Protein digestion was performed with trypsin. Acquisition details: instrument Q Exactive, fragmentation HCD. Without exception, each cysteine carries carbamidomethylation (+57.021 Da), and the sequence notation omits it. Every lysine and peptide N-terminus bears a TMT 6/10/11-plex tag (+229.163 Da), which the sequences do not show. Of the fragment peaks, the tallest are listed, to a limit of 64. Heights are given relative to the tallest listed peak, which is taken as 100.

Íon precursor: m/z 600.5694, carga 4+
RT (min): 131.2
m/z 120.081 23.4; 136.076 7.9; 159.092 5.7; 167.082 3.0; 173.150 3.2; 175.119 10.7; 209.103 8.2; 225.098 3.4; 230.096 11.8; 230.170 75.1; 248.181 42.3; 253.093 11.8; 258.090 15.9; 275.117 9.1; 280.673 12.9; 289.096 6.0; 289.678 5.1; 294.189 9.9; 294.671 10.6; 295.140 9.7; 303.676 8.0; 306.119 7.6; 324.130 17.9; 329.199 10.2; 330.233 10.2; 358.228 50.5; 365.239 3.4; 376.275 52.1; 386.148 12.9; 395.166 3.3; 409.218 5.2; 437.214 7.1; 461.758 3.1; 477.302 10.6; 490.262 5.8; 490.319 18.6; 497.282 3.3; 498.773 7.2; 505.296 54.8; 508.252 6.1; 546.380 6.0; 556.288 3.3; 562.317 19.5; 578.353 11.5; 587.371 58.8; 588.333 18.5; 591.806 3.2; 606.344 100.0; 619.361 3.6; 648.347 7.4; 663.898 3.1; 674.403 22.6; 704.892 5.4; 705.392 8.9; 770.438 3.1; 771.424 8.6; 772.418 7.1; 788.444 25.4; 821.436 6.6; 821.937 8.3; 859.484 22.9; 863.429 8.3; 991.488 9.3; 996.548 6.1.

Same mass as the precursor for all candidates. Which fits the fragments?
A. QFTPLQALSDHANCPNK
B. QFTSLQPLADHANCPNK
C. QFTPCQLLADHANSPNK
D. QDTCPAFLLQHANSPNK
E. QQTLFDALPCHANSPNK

Choose C, QFTPCQLLADHANSPNK. Matches (b and y ions) = 7 for A, 7 for B, 18 for C, 11 for D and 11 for E.

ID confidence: 0.99
Explained peaks: imm. F = 120.081 | int HA = 209.103 | int DH-CO = 225.098 | int PC-CO = 230.096 | whole tag = 230.170 | int DH = 253.093 | int PC = 258.090 | int CQ = 289.096 | y3(2+) = 294.189 | int ADH = 324.130 | a1 = 330.233 | b1 = 358.228 | y1 = 376.275 | int PCQ = 386.148 | int ADHA = 395.166 | int LADH = 437.214 | a2 = 477.302 | y7-NH3(2+) = 490.262 | y2 = 490.319 | y7(2+) = 498.773 | b2 = 505.296 | y8(2+) = 556.288 | a3 = 578.353 | y3 = 587.371 | b3-H2O = 588.333 | y9(2+) = 591.806 | b3 = 606.344 | y10(2+) = 648.347 | y4 = 674.403 | y11(2+) = 704.892 | y11(2+) isotope = 705.392 | y5-H2O = 770.438 | y5-NH3 = 771.424 | y5 = 788.444 | y6 = 859.484 | b5 = 863.429 | b6 = 991.488 | y7 = 996.548